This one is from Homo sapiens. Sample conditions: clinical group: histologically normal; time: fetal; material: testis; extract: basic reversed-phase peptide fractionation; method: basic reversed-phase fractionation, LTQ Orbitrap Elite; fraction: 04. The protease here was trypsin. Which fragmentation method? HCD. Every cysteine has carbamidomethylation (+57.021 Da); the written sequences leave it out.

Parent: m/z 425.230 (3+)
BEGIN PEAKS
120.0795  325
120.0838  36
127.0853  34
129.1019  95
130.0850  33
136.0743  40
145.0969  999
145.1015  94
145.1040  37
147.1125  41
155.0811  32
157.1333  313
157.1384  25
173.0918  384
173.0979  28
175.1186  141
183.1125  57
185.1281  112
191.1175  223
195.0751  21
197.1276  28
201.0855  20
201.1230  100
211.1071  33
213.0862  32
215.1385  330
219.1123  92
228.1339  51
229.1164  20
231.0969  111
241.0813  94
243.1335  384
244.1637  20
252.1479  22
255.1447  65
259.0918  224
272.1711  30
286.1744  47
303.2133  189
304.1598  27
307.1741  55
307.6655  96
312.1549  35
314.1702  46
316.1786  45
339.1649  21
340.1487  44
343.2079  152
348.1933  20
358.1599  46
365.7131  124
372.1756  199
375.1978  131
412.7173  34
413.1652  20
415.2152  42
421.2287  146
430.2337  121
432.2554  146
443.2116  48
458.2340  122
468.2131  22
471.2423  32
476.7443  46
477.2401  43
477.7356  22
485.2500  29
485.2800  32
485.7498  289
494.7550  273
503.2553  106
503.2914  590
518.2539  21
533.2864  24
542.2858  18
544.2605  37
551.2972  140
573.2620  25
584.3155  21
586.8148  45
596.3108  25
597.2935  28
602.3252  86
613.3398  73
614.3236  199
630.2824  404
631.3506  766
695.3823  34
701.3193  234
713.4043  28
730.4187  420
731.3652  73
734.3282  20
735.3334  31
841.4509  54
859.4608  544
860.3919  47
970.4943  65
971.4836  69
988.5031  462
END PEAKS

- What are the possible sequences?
  TAIEEVQAERK, probability 0.99

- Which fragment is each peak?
  129.1019 = y1-H2O | 130.0850 = y1-NH3 | 145.0969 = a2 | 147.1125 = y1 | 155.0811 = b2-H2O | 157.1333 = AI-CO internal | 173.0918 = b2 | 185.1281 = AI internal | 201.0855 = AE internal | 201.1230 = EV-CO internal | 211.1071 = EV-H2O internal | 215.1385 = IE-CO internal | 228.1339 = VQ internal | 229.1164 = EV internal | 231.0969 = EE-CO internal | 241.0813 = EE-H2O internal | 243.1335 = IE internal | 252.1479 = y4++ | 259.0918 = EE internal | 286.1744 = b3 | 303.2133 = y2 | 307.1741 = y5-H2O++ | 307.6655 = y5-NH3++ | 314.1702 = AIE internal | 316.1786 = y5++ | 340.1487 = EEV-H2O internal | 358.1599 = EEV internal | 365.7131 = y6++ | 372.1756 = IEE internal | 415.2152 = b4 | 421.2287 = y7-H2O++ | 430.2337 = y7++ | 432.2554 = y3 | 443.2116 = AIEE internal | 471.2423 = IEEV internal | 485.2800 = y4-H2O | 485.7498 = y8-H2O++ | 494.7550 = y8++ | 503.2914 = y4 | 544.2605 = b5 | 551.2972 = y9++ | 586.8148 = y10++ | 613.3398 = y5-H2O | 614.3236 = y5-NH3 | 631.3506 = y5 | 730.4187 = y6 | 841.4509 = y7-H2O | 859.4608 = y7 | 970.4943 = y8-H2O | 988.5031 = y8

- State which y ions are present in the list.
  y1, y2, y3, y4, y5, y6, y7, y8, y9 and y10.